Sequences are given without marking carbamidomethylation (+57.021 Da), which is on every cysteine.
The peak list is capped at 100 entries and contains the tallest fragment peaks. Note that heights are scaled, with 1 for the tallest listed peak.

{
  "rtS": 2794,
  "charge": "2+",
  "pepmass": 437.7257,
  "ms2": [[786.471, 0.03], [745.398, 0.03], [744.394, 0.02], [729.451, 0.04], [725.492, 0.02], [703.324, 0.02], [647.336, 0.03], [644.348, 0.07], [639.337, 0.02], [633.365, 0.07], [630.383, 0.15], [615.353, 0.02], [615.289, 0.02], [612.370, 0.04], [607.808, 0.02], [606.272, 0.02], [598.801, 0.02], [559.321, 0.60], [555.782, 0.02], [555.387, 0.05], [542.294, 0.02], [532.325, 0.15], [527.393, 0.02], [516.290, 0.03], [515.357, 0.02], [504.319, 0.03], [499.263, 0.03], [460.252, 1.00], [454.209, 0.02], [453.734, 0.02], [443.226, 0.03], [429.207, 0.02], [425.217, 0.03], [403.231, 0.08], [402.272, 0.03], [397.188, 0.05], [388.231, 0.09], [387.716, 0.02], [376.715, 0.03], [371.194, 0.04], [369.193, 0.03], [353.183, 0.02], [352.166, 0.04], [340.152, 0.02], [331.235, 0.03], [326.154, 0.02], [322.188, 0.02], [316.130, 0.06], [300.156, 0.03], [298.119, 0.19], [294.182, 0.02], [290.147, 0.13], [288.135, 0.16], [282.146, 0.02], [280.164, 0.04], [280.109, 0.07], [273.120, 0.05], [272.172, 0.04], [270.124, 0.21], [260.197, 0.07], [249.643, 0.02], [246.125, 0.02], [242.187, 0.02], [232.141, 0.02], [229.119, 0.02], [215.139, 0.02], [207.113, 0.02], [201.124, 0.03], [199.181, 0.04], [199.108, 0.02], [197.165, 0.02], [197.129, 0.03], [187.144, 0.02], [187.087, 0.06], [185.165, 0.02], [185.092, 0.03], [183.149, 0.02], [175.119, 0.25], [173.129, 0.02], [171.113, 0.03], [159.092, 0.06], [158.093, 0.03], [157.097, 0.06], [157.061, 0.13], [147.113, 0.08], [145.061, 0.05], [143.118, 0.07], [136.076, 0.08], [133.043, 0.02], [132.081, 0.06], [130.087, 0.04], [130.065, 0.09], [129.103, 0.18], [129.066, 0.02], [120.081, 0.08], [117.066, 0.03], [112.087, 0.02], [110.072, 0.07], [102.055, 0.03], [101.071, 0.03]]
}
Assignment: EWVGIDR
Assignment confidence: 0.99
Modified residues: none; Theoretical neutral mass: 873.4345 Da; Precursor error: +2.7 ppm; Explained intensity: 51%; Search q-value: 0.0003; Stretches of unproven order: none
Ions assigned: 175.119 y1 +R, 290.147 y2 +D, 403.231 y3 +I, 460.252 y4 +G, 559.321 y5 +V, 280.164 y5++, 745.398 y6 +W, 316.130 b2 +EW, 158.093 y1-NH3, 273.120 y2-NH3, 443.226 y4-NH3, 542.294 y5-NH3, 298.119 b2-H2O, 397.188 b3-H2O, 454.209 b4-H2O, 102.055 a1, 288.135 a2, 129.103 VG-CO internal, 143.118 GI-CO internal, 157.097 VG internal, 171.113 GI internal, 201.124 ID-CO internal, 229.119 ID internal, 112.087 imm R-NH3, 159.092 imm W

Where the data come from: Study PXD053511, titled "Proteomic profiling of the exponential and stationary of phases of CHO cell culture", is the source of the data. Species sampled: Cricetulus griseus. The sample: strain: CHO-K1GS (non-antibody producing); material: cell pellet; medium: CD FortiCHO with 4 mM L-glutamine; treatment: cycloheximide before harvest; dose: 100 µg/ml for 5 min; time: 96 h (exponential phase). Cleaved with trypsin. Precursors were fragmented using HCD; instrument: Orbitrap Eclipse.